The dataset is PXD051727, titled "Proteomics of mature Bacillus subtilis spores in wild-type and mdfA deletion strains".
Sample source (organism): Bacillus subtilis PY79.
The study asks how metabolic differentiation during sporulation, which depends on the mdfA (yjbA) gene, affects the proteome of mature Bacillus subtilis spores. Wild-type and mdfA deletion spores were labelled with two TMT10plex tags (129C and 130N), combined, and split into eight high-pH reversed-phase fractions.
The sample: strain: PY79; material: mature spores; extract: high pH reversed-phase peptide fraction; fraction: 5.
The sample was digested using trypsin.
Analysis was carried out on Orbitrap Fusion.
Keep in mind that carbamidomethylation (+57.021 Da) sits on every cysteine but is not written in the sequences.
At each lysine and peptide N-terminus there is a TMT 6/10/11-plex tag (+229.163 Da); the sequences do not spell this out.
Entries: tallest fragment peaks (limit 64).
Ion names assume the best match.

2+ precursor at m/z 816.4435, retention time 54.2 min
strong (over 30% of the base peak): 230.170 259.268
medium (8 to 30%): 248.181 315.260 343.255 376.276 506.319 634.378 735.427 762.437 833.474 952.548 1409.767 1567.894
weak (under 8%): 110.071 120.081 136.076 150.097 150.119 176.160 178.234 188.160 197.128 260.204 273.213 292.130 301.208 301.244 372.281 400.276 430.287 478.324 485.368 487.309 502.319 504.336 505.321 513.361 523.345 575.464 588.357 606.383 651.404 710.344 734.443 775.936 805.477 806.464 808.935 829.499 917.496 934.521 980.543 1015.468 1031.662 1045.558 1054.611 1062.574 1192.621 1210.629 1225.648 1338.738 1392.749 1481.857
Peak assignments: y1 (376.276), y2 (505.321), b1 (343.255), b2 (506.319), b3 (634.378), b4 (762.437), b5 (833.474), b6 (980.543), y2-H2O (487.309), y3-CH4SO (588.357), y4-CH4SO (735.427), y5-CH4SO (806.464), y6-CH4SO (934.521), y7-CH4SO (1062.574), y8-CH4SO (1225.648), b8-CH4SO (1192.621), a1 (315.260), a2 (478.324), a3 (606.383), a4 (734.443), a5 (805.477), a6 (952.548), immonium F (120.081), immonium Y (136.076), cleaved tag (230.170)
ID: LYQQAFM[+15.9949]EK (0.99)
Elemental formula: C69[13C]8H120N14[15N]2O20S
Theoretical neutral mass: 1630.8795 Da
Precursor mass error: -4.3 ppm
Share of listed intensity explained: 45%
Bonds covered: 8 of 8
Source protein: Uncharacterized protein YoaR (yoaR, O34611)
Species: Bacillus subtilis
Neutral mass: 1630.872 Da
Residues whose order the peaks leave open: none